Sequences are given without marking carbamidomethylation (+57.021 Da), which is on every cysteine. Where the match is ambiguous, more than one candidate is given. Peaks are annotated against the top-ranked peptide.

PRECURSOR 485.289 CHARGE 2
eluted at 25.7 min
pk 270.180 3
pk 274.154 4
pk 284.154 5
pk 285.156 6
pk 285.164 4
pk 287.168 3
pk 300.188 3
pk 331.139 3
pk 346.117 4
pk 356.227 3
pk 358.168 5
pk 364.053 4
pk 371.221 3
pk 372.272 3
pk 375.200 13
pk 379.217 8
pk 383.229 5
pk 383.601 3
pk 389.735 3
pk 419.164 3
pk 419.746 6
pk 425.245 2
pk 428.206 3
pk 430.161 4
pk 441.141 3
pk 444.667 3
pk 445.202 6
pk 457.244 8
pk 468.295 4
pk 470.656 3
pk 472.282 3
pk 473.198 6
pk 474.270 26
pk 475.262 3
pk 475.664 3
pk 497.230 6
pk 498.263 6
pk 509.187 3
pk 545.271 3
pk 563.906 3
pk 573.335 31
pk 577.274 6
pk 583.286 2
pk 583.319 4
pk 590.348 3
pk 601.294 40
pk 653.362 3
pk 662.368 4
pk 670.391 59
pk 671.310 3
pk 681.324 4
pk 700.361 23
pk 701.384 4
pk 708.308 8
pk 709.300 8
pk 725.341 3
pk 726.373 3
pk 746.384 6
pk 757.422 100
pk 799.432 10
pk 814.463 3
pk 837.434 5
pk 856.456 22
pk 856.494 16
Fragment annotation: 375.200 = y3 | 474.270 = y4 | 573.335 = y5 | 287.168 = y5(2+) | 670.391 = y6 | 757.422 = y7 | 379.217 = y7(2+) | 856.494 = y8 | 300.188 = b3 | 358.168 = y3-NH3 | 457.244 = y4-NH3 | 653.362 = y6-NH3 | 419.746 = y8-H2O(2+) | 270.180 = int(VVA) | 383.229 = int(VSPV)
Sequence: IVSPVVAER, 0.99
Mods: none
Formula: C43H76N12O13
Calculated mass: 968.5655 Da
Backbone bonds with an ion: 6 of 8
Source protein: HemY domain membrane protein (CCNA_00073, A0A0H3C3P8)
Protein positions: 218-226
Taxon: Caulobacter vibrioides
Measured neutral mass: 968.563 Da

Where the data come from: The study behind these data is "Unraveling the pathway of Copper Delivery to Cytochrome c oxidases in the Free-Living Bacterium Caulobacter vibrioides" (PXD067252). The sample material stems from Caulobacter vibrioides NA1000. Sample conditions: strain: NA1000; material: whole cells. The digest was prepared with trypsin. The instrument used was timsTOF Pro.